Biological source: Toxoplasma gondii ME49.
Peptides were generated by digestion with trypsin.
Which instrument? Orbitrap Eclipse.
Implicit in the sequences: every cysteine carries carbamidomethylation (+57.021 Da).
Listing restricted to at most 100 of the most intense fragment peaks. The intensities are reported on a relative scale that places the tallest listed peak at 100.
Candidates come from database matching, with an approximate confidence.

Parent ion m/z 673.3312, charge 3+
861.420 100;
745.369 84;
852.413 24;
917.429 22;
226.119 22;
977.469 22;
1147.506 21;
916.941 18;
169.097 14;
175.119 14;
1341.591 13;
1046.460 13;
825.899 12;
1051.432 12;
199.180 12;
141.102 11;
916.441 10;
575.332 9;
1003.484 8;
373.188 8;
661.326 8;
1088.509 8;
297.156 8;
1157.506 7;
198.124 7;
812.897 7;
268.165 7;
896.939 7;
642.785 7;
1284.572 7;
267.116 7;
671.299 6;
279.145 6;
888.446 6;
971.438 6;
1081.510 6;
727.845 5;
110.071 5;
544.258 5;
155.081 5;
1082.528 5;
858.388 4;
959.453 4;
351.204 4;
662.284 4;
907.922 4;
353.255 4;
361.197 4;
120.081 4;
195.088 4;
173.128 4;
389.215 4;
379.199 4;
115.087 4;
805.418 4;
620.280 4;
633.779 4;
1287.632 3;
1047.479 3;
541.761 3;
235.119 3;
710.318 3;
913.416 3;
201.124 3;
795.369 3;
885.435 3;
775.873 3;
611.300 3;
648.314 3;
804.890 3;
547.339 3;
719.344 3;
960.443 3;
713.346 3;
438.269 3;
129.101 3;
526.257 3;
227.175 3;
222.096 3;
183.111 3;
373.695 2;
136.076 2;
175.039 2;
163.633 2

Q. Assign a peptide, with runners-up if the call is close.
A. APQPGLLGHTEGDPCVVDR
Confidence in the match: confident, 99%
Next best: none close

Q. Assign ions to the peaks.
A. y16^2+ at 861.420, y6 at 745.369, y16-18^2+ at 852.413, y8 at 917.429, int PQ at 226.119, y10 at 1147.506, y17-17^2+ at 916.941, b2 at 169.097, y1 at 175.119, y12 at 1341.591, y9 at 1046.460, int LL-28 at 199.180, a2 at 141.102, y17-18^2+ at 916.441, int PGLLGH at 575.332, y6^2+ at 373.188, b3 at 297.156, int PQ-28 at 198.124, y15^2+ at 812.897, int PGL at 268.165, y11^2+ at 642.785, y11 at 1284.572, y12^2+ at 671.299, b3-18 at 279.145, y13^2+ at 727.845, immonium H at 110.071, int PG at 155.081, y12-18^2+ at 662.284, int GH at 195.088, y3 at 389.215, y11-18^2+ at 633.779, y14-17^2+ at 775.873, y5 at 648.314, int PGLLG at 438.269, int LL at 227.175